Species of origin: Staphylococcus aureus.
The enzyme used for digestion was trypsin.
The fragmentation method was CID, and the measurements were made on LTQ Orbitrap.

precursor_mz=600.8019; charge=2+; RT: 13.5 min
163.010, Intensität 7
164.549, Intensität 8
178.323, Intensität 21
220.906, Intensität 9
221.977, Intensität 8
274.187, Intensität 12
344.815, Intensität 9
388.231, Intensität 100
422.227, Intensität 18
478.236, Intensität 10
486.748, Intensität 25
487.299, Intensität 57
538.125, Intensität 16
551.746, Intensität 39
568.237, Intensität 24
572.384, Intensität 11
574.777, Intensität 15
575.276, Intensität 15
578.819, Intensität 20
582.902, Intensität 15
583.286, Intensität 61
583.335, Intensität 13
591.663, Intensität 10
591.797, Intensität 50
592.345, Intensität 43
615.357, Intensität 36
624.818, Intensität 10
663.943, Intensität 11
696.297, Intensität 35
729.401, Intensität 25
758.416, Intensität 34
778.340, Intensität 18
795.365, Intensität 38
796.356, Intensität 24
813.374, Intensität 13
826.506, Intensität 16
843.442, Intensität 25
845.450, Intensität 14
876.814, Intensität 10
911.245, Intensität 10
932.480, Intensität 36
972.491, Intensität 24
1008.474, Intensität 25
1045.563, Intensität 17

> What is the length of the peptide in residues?
Residues: 10.

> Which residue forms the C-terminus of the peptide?
It is arginine (R).

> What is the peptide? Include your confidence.
EVENNQVNVR, high, 99%

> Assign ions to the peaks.
274.19 y2
388.23 y3
487.30 y4
615.36 y5
729.40 y6
843.44 y7
422.23 y7²⁺
972.49 y8
486.75 y8²⁺
813.37 b7
478.24 y8-NH3²⁺
568.24 b5-H2O
696.30 b6-H2O
795.37 b7-H2O
1008.47 b9-H2O
591.80 prec-H2O²⁺

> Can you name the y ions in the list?
y2, y3, y4, y5, y6, y7 and y8.

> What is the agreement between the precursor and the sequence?
Taking 600.8020 as the calculated m/z, the error equals -0.2 ppm.